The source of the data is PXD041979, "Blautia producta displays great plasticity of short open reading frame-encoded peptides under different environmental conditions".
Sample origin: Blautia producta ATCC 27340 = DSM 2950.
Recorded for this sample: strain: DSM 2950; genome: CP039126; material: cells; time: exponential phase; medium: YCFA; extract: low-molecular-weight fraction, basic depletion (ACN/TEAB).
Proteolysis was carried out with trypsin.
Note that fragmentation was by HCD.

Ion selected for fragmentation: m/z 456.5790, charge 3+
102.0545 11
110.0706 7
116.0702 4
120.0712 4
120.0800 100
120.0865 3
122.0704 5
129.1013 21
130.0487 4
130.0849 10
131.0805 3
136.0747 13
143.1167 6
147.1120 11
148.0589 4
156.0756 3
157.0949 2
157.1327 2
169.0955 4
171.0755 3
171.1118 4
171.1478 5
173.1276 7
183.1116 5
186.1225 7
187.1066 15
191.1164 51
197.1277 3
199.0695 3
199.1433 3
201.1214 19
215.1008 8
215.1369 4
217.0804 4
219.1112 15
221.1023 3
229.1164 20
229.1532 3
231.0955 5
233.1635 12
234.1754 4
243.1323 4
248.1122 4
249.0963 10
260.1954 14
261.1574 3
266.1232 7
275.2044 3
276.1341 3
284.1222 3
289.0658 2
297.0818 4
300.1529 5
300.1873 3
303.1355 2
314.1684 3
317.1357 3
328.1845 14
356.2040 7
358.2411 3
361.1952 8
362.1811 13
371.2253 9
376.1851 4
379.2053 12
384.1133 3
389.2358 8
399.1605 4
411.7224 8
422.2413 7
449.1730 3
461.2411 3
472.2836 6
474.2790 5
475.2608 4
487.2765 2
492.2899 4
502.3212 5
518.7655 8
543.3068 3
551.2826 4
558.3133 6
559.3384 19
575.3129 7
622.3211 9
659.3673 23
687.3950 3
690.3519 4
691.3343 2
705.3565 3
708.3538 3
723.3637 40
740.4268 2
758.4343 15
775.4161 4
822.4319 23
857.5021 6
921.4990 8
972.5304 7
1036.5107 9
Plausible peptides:
1) AFIDVVTAEM(ox)KK, probability 99%
Modifications: oxidation on M10; Elemental formula: C61H102N14O19S; Precursor error: -1.1 ppm; Share of listed intensity explained: 54%; Bonds covered: 10 of 11; Protein match: HU family DNA-binding protein (GXM18_22690, A0ABX6JHC0); Protein's organism: Blautia producta
Fragment annotation:
| m/z | ion |
|---|---|
| 120.0800 | imm(F) |
| 191.1164 | a2 |
| 723.3637 | y6 |
| 659.3673 | y6-CH4SO |
| 822.4319 | y7 |
| 129.1013 | y1-H2O |
| 219.1112 | b2 |
| 758.4343 | y7-CH4SO |
| 328.1845 | int IDV |
| 362.1811 | y6²⁺ |
| 147.1120 | y1 |
| 102.0545 | imm(E) |
| 130.0849 | y1-NH3 |
| 371.2253 | int VVTA |
| 1036.5107 | y9 |
| 622.3211 | y5 |
| 411.7224 | y7²⁺ |
| 518.7655 | y9²⁺ |
| 921.4990 | y8 |
| 972.5304 | y9-CH4SO |
| 575.3129 | y10²⁺ |
| 422.2413 | y3 |
| 857.5021 | y8-CH4SO |
| 551.2826 | y4 |
| 376.1851 | int FID |
| 314.1684 | int DVV |
| 300.1873 | int VVT |
| 705.3565 | y6-H2O |
| 358.2411 | y3-CH4SO |
| 543.3068 | y10-CH4SO²⁺ |
| 275.2044 | y2 |